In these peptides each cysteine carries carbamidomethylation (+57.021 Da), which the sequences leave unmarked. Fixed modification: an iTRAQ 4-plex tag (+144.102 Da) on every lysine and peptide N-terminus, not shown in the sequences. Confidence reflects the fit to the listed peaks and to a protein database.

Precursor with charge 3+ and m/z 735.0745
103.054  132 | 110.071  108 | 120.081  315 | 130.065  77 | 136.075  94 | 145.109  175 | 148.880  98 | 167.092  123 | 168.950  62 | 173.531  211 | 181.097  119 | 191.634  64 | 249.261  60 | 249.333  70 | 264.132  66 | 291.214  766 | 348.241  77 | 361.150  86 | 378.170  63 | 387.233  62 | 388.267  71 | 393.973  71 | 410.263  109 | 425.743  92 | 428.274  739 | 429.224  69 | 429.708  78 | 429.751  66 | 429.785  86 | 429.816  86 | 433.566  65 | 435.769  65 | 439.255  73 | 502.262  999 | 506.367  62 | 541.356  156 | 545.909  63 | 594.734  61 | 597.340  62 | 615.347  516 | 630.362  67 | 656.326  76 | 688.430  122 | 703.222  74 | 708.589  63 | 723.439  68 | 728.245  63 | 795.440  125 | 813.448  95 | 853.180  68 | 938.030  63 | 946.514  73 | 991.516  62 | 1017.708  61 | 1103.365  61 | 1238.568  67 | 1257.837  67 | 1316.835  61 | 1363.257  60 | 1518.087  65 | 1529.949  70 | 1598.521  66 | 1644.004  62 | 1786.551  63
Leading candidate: IEDLPTMVTLGNSFLHK
Match confidence: near certain, 99%
Molecular formula: C94[13C]6H163N23[15N]2O28S
Explained intensity: 55%
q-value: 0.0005
Protein: von Willebrand factor (VWF, P04275)
Taxon: Homo sapiens
Precursor neutral mass: 2202.202 Da
Stretches of unproven order: I1-E2, P5-T6, V8-L10, G11-S13
Peak labels:
103.054  132 (unknown) | 110.071  108 (imm. H) | 120.081  315 (imm. F) | 130.065  77 (unknown) | 136.075  94 (unknown) | 145.109  175 (intact tag) | 148.880  98 (unknown) | 167.092  123 (unknown) | 168.950  62 (unknown) | 173.531  211 (unknown) | 181.097  119 (unknown) | 191.634  64 (unknown) | 249.261  60 (unknown) | 249.333  70 (unknown) | 264.132  66 (unknown) | 291.214  766 (y1) | 348.241  77 (unknown) | 361.150  86 (unknown) | 378.170  63 (unknown) | 387.233  62 (b2) | 388.267  71 (unknown) | 393.973  71 (unknown) | 410.263  109 (y2-H2O) | 425.743  92 (unknown) | 428.274  739 (y2) | 429.224  69 (unknown) | 429.708  78 (unknown) | 429.751  66 (unknown) | 429.785  86 (unknown) | 429.816  86 (unknown) | 433.566  65 (unknown) | 435.769  65 (unknown) | 439.255  73 (unknown) | 502.262  999 (b3) | 506.367  62 (unknown) | 541.356  156 (y3) | 545.909  63 (unknown) | 594.734  61 (unknown) | 597.340  62 (b4-H2O) | 615.347  516 (b4) | 630.362  67 (y10(2+)) | 656.326  76 (unknown) | 688.430  122 (y4) | 703.222  74 (unknown) | 708.589  63 (unknown) | 723.439  68 (unknown) | 728.245  63 (unknown) | 795.440  125 (b6-H2O) | 813.448  95 (b6) | 853.180  68 (unknown) | 938.030  63 (unknown) | 946.514  73 (y7) | 991.516  62 (unknown) | 1017.708  61 (unknown) | 1103.365  61 (unknown) | 1238.568  67 (unknown) | 1257.837  67 (unknown) | 1316.835  61 (unknown) | 1363.257  60 (unknown) | 1518.087  65 (unknown) | 1529.949  70 (unknown) | 1598.521  66 (unknown) | 1644.004  62 (unknown) | 1786.551  63 (unknown)

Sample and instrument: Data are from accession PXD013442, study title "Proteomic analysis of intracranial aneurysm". The sample under study is from Homo sapiens. The study examines the proteomic basis of intracranial aneurysm formation, rupture and subsequent cerebral vasospasm. Pooled brain vessel tissue and serum from three patient subgroups with intracranial aneurysm and a control group without cerebrovascular disorder were compared by iTRAQ labelling, with each run holding all four groups. Sample details: material: brain vessel tissue; groups in itraq mix: control and three intracranial aneurysm subgroups (pooled). Proteins were subjected to digestion with trypsin. Run on LTQ Orbitrap, fragmented with HCD.